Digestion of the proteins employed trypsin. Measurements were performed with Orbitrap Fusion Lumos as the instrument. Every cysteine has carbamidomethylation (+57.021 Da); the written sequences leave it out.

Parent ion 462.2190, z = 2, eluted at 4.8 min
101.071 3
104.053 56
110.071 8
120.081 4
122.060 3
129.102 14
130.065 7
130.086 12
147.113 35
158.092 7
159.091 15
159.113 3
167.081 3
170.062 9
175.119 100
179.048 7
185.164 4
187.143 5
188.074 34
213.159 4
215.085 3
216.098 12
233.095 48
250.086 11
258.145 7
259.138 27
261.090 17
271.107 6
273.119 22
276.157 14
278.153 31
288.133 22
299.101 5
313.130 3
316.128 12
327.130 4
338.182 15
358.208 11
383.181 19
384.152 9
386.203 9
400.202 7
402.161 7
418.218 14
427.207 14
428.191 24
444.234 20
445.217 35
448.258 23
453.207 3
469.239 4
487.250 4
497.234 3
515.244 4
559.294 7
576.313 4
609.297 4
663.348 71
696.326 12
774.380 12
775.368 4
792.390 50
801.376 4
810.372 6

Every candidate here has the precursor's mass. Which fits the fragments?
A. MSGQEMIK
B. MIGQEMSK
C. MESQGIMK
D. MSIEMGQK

Choice C (MESQGIMK). Match counts for b and y ions: 2 for A, 2 for B, 7 for C and 2 for D.

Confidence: firm, 99%
Assignments: [(663.35, "y6"), (104.05, "imm M"), (792.39, "y7"), (233.10, "a2"), (147.11, "y1"), (278.15, "y2"), (448.26, "y4"), (273.12, "internal SQG"), (261.09, "b2"), (129.10, "y1-H2O"), (774.38, "y7-H2O"), (130.09, "y1-NH3"), (386.20, "internal SQGI"), (559.29, "y5-NH3"), (402.16, "internal ESQG"), (775.37, "y7-NH3"), (576.31, "y5"), (101.07, "imm Q")]